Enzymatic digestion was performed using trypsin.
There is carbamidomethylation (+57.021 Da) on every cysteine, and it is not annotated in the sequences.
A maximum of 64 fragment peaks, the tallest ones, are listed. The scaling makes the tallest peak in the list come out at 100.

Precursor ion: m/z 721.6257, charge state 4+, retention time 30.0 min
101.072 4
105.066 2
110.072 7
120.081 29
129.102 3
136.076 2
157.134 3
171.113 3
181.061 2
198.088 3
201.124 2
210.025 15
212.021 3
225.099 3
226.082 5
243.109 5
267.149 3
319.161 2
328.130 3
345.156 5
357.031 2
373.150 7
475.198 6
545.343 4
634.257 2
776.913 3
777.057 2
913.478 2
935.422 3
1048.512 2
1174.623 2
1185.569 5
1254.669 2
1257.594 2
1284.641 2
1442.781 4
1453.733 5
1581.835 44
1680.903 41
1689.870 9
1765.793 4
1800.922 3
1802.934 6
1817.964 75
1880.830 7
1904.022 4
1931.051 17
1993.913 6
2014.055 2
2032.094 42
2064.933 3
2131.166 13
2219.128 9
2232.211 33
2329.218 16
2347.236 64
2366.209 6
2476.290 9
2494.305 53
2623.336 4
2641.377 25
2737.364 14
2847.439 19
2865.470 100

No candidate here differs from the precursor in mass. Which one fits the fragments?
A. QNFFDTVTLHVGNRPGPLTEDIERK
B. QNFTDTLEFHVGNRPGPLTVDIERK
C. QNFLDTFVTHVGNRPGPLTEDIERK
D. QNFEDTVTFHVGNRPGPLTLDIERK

A: QNFFDTVTLHVGNRPGPLTEDIERK. The number of matched b and y ions is 14 for A, 5 for B, 9 for C and 7 for D.

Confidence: very strong, 99%
Identified fragments: y16 = 1817.964, y21 = 2347.236, y22 = 2494.305, y14 = 1581.835, y18 = 2032.094, y15 = 1680.903, y20 = 2232.211, imm F = 120.081, y23 = 2641.377, y17 = 1931.051, y21-H2O = 2329.218, b24 = 2737.364, y19 = 2131.166, y22-H2O = 2476.290, imm H = 110.072, b3-NH3 = 373.150, b10-H2O = 1185.569, b2-NH3 = 226.082, b2 = 243.109, y4 = 545.343, a1 = 101.072, y16-NH3 = 1800.922, b2-H2O = 225.099, b8-H2O = 935.422, y1-H2O = 129.102, y11 = 1254.669, b5-H2O = 634.257, b9-H2O = 1048.512, b11-H2O = 1284.641, TV internal = 201.124